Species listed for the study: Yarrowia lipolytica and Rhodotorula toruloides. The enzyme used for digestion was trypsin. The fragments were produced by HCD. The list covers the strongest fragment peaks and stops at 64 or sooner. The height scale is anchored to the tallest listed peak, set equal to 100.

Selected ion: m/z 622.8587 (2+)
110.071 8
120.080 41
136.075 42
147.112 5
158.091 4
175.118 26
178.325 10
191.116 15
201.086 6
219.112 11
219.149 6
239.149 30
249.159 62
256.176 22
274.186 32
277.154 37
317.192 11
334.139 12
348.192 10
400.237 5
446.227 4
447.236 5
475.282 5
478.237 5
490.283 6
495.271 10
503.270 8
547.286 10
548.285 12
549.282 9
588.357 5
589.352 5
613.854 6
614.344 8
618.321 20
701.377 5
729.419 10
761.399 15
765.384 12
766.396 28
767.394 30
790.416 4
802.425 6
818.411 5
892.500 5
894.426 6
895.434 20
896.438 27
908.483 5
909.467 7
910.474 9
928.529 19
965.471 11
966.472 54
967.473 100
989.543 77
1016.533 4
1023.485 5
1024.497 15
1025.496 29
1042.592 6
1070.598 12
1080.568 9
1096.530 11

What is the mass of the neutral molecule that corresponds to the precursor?
1243.703 Da, where the mass equals 2 times (m/z − 1.00728).

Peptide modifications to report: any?
No.

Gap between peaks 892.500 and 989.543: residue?
Observed difference: 97.043. Matching residue: proline (P). Residue mass: 97.053.

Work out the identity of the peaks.
- immonium Y, 136.075
- y1-NH3, 158.091
- y1, 175.118
- b2-NH3, 239.149
- b2, 256.176
- y3, 317.192
- y4, 446.227
- y9++, 495.271
- precursor-H2O++, 613.854
- precursor-NH3++, 614.344
- y7, 729.419
- y8, 892.500
- b8, 928.529
- y9, 989.543
- b10, 1070.598

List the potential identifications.
VRPYGILEAAR, secure

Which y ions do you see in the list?
y1, y3, y4, y7, y8 and y9.

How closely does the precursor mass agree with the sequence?
m/z calculated: 622.8591. Resulting error: -0.7 ppm.

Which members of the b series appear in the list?
b2, b8 and b10.